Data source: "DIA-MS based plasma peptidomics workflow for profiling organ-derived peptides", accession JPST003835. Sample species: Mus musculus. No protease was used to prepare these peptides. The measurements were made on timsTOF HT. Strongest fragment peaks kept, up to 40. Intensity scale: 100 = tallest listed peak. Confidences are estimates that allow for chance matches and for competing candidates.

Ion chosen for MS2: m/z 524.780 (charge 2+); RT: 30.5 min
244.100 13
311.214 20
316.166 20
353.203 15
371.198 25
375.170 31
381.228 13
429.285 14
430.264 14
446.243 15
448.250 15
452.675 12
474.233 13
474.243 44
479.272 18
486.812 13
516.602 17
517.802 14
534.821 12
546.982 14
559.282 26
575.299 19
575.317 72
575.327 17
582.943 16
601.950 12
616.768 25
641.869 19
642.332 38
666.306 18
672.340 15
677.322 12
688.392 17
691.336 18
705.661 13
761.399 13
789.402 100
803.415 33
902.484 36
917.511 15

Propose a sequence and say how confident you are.
MKDVPAFLQ
Est. probability: 98%

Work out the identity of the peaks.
[(789.402, "b7"), (575.317, "y5"), (474.243, "b4"), (642.332, "b6"), (902.484, "b8"), (375.170, "b3"), (316.166, "PAF internal"), (446.243, "a4"), (917.511, "y8"), (761.399, "a7")]

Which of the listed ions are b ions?
b3, b4, b6, b7 and b8.

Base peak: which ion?
m/z 789.402 is b7: the first 7 residues (MKDVPAF), charge 1+.